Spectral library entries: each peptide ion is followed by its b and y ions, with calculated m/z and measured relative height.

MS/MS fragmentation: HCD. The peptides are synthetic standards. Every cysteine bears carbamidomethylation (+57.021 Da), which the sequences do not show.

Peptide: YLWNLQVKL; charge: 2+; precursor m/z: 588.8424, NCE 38
132.1019[90] "y1"
260.1969[999] "y2"
277.1547[400] "b2"
359.2653[340] "y3"
463.2340[70] "b3"
487.3239[300] "y4"
577.2769[80] "b4"
600.4079[390] "y5"
690.3610[120] "b5"
714.4509[529] "y6"
900.5302[829] "y7"
1013.6143[120] "y8"

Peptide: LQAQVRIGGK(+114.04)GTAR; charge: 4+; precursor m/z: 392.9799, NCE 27
175.1190[110] "y1"
242.1499[490] "b2"
246.1561[130] "y2"
313.1870[50] "b3"
323.6852[80] "y5²⁺"
347.2037[170] "y3"
348.7112[10] "b6²⁺"
352.1959[70] "y6²⁺"
380.7067[40] "y7²⁺"
389.2315[40] "b10³⁺"
404.2252[949] "y4"
408.2387[30] "b11³⁺"
419.5776[30] "y11³⁺"
437.2487[70] "y8²⁺"
441.2456[10] "b4"
441.9212[180] "b12³⁺"
443.2566[110] "y12³⁺"
462.2747[50] "b9²⁺"
465.6003[10] "b13³⁺"
515.2993[360] "y9²⁺"
564.8334[999] "y10²⁺"
611.8544[30] "b11²⁺"
628.8627[310] "y11²⁺"
646.3631[40] "y5"
662.3782[20] "b12²⁺"
664.3813[110] "y12²⁺"
703.3846[60] "y6"
760.4060[50] "y7"
873.4901[20] "y8"

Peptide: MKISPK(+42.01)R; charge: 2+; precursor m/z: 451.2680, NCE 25
175.1190[20] "y1"
260.1427[280] "b2"
345.2245[10] "y2"
373.2268[170] "b3"
385.7478[200] "y6²⁺"
442.2773[150] "y3"
460.2588[30] "b4"
529.3093[480] "y4"
642.3933[999] "y5"
770.4883[80] "y6"

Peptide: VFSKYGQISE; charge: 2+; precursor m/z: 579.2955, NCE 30
148.0604[450] "y1"
235.0925[909] "y2"
247.1441[360] "b2"
334.1761[40] "b3"
348.1765[70] "y3"
405.7109[50] "b7²⁺"
476.2351[20] "y4"
505.7689[40] "b9²⁺"
529.7613[20] "y9²⁺"
533.2566[20] "y5"
625.3344[60] "b5"
682.3559[30] "b6"
696.3199[80] "y6"
810.4145[330] "b7"
824.4149[150] "y7"
911.4469[999] "y8"
923.4985[200] "b8"
1010.5306[60] "b9"
1058.5153[230] "y9"

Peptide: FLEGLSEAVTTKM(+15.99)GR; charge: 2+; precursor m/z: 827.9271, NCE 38
175.1190[456] "y1"
232.1404[304] "y2"
261.1598[999] "b2"
379.1758[130] "y3"
390.2024[152] "b3"
447.2238[369] "b4"
507.2708[109] "y4"
548.2768[152] "y10²⁺"
608.3185[174] "y5"
633.3295[130] "y12²⁺"
709.3661[478] "y6"
808.4346[304] "y7"
879.4717[413] "y8"
1008.5143[282] "y9"
1095.5463[565] "y10"
1208.6304[109] "y11"
1265.6519[152] "y12"
1394.6945[87] "y13"

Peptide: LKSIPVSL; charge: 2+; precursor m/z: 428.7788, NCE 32
132.1019[759] "y1"
219.1339[999] "y2"
242.1863[140] "b2"
270.1812[50] "b5²⁺"
318.2024[20] "y3"
329.2183[140] "b3"
415.2551[170] "y4"
442.3024[130] "b4"
539.3552[60] "b5"
725.4556[80] "b7"
743.4662[30] "y7"

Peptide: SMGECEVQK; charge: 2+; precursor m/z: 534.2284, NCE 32
147.1128[70] "y1"
219.0798[150] "b2"
275.1714[110] "y2"
276.1013[50] "b3"
332.1602[20] "y5²⁺"
374.2398[80] "y3"
405.1439[10] "b4"
490.7124[40] "y8²⁺"
503.2824[50] "y4"
663.3130[200] "y5"
792.3557[70] "y6"
849.3771[999] "y7"
980.4176[20] "y8"

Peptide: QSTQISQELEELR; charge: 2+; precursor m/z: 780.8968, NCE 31
175.1190[130] "y1"
216.0979[150] "b2"
288.2030[150] "y2"
317.1456[160] "b3"
417.2456[100] "y3"
445.2041[100] "b4"
546.2882[120] "y4"
558.2882[50] "b5"
659.3723[160] "y5"
788.4149[180] "y6"
916.4734[170] "y7"
1003.5055[999] "y8"
1116.5895[340] "y9"
1244.6481[120] "y10"
1345.6958[130] "y11"
1432.7278[40] "y12"

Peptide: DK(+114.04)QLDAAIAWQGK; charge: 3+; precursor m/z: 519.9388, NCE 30
147.1128[70] "y1"
204.1343[100] "y2"
295.1583[40] "y5²⁺"
300.1610[20] "b4²⁺"
332.1928[150] "y3"
351.7003[70] "y6²⁺"
357.6745[30] "b5²⁺"
358.1721[50] "b2"
393.1931[50] "b6²⁺"
428.7116[30] "b7²⁺"
486.2307[120] "b3"
518.2722[460] "y4"
589.3093[999] "y5"
599.3148[60] "b4"
702.3933[430] "y6"
706.3519[40] "b12²⁺"
714.3417[130] "b5"
773.4304[120] "y7"
785.3788[250] "b6"
844.4676[50] "y8"
856.4159[509] "b7"
959.4945[30] "y9"
969.5000[40] "b8"

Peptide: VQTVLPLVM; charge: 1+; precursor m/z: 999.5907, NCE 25
228.1343[70] "b2"
249.1267[70] "y2"
329.1819[90] "b3"
428.2504[200] "b4"
459.2636[999] "y4"
541.3344[330] "b5"
572.3477[240] "y5"
638.3872[80] "b6"
751.4713[150] "b7"
772.4637[20] "y7"
850.5397[260] "b8"

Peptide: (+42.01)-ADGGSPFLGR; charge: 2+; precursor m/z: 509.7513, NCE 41
175.1190[679] "y1"
229.0819[380] "b2"
232.1404[200] "y2"
286.1034[360] "b3"
295.1765[150] "y5²⁺"
343.1248[100] "b4"
345.2245[280] "y3"
492.2929[280] "y4"
589.3456[999] "y5"
676.3777[170] "y6"
733.3992[180] "y7"
790.4206[250] "y8"
905.4476[70] "y9"

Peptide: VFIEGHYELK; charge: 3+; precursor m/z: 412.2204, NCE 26
147.1128[150] "y1"
247.1441[220] "b2"
260.1969[250] "y2"
345.1845[60] "y5²⁺"
373.6952[180] "y6²⁺"
389.2395[30] "y3"
438.2165[300] "y7²⁺"
494.7585[999] "y8²⁺"
552.3028[160] "y4"
568.2928[709] "y9²⁺"
689.3617[90] "y5"
746.3832[549] "y6"
875.4258[809] "y7"
988.5098[50] "y8"